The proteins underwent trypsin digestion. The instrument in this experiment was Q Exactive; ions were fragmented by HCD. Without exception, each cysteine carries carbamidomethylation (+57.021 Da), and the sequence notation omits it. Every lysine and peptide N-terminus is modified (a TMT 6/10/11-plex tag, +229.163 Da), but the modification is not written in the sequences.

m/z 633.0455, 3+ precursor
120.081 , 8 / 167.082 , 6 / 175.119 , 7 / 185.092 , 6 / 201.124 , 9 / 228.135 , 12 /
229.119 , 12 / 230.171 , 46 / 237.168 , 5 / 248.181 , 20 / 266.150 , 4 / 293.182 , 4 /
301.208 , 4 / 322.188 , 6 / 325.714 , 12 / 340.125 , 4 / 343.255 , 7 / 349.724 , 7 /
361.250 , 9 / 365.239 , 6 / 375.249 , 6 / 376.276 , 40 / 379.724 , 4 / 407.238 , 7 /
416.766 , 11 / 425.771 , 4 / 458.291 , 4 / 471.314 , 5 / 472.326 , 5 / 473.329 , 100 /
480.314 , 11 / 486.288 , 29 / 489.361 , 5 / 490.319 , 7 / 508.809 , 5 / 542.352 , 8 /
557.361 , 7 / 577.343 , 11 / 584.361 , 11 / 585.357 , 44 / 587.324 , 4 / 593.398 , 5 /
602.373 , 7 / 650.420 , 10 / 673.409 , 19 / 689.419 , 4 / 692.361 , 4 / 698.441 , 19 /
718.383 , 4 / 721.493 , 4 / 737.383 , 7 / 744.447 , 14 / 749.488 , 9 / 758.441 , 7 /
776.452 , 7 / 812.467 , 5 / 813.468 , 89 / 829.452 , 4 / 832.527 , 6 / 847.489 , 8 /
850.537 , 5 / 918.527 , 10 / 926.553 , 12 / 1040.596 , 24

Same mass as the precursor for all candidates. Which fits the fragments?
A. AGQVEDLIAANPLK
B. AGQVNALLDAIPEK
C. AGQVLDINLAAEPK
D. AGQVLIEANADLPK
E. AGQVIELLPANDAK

C, AGQVLDINLAAEPK.

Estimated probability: 99%
Identified fragments:
376.276: y1
473.329: y2
237.168: y2^2
602.373: y3
673.409: y4
744.447: y5
301.208: b1
486.288: b3
585.357: b4
698.441: b5
813.468: b6
926.553: b7
1040.596: b8
584.361: y3-H2O
458.291: a3
557.361: a4
201.124: int LD-CO
228.135: int QV
229.119: int LD
230.171: intact tag